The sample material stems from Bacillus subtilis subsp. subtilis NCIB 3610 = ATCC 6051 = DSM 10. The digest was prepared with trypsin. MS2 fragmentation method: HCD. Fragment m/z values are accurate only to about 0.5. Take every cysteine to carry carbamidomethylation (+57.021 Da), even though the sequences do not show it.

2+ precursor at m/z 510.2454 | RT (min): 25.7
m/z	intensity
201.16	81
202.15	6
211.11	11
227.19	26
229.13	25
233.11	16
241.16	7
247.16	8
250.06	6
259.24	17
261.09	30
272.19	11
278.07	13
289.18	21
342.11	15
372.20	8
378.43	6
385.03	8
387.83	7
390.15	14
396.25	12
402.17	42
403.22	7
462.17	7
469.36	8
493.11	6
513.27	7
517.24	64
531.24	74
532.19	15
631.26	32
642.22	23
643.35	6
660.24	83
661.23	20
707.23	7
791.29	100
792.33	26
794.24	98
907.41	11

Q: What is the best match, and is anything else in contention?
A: EVMEELNR, 99%

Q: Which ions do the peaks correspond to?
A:
  201.16 a2
  211.11 b2-H2O
  229.13 b2
  289.18 y2
  342.11 b3-H2O
  396.25 y6²⁺
  402.17 y3
  403.22 y3 iso1
  513.27 y4-H2O
  531.24 y4
  532.19 y4 iso1
  642.22 y5-H2O
  660.24 y5
  661.23 y5 iso1
  791.29 y6
  792.33 y6 iso1